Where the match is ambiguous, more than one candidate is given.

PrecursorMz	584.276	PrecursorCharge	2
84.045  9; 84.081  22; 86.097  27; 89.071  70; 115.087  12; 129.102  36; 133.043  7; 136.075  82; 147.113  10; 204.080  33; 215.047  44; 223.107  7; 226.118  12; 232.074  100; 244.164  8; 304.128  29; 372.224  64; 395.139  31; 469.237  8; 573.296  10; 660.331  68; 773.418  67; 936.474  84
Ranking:
1. AC[Carbamidomethyl]YLSSNPQK (secure)
Chemical formula: C49H78N14O17S
Monoisotopic mass: 1166.5390 Da
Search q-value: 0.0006
Precursor neutral mass: 1166.537 Da
Stretches of unproven order: A1-C2, S6-N7, P8-Q9
Fragment ions: Q-NH3 immonium (84.045), K-NH3 immonium (84.081), L/I immonium (86.097), y1-H2O (129.102), C(cam) immonium (133.043), Y immonium (136.075), y1 (147.113), a2 (204.080), int(PQ) (226.118), b2 (232.074), y3 (372.224), b3 (395.139), y4-NH3 (469.237), y5 (573.296), y6 (660.331), y7 (773.418), y8 (936.474)

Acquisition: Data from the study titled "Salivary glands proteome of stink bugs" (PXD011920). Sample details: material: salivary glands (mature females); extract: soluble protein, trypsin digest. Protease used: trypsin. These spectra were measured on Q Exactive Plus.